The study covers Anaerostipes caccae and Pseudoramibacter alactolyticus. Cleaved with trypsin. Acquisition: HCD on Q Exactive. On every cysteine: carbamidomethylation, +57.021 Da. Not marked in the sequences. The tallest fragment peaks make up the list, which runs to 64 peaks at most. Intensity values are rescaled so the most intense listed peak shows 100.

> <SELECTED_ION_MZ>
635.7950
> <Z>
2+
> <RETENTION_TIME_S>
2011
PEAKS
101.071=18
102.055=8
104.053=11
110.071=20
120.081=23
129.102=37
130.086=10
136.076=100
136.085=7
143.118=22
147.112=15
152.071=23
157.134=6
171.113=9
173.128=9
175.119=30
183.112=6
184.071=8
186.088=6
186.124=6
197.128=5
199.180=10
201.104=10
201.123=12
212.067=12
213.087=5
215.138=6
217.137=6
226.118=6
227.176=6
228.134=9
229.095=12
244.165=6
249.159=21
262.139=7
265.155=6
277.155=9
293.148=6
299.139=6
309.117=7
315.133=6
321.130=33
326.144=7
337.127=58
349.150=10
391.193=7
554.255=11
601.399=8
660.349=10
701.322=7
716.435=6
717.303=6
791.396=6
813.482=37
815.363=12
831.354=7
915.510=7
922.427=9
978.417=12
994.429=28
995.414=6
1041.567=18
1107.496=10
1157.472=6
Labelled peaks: 147.112: y1 | 262.139: y2 | 660.349: y6 | 791.396: y7 | 922.427: y8 | 1107.496: y10 | 554.255: y10^2 | 349.150: b3 | 129.102: y1-H2O | 130.086: y1-NH3 | 101.071: imm Q | 104.053: imm M | 136.076: imm Y
Plausible peptides: {"YGQMMGLDIDK": "almost certain, 99%"}
PTMs: none | Formula: C54H87N13O18S2 | Theoretical neutral mass: 1269.5733 Da | Cleavages seen: 6 of 10 | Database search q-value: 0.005 | Taxon: Pseudoramibacter alactolyticus | Observed mass: 1269.575 Da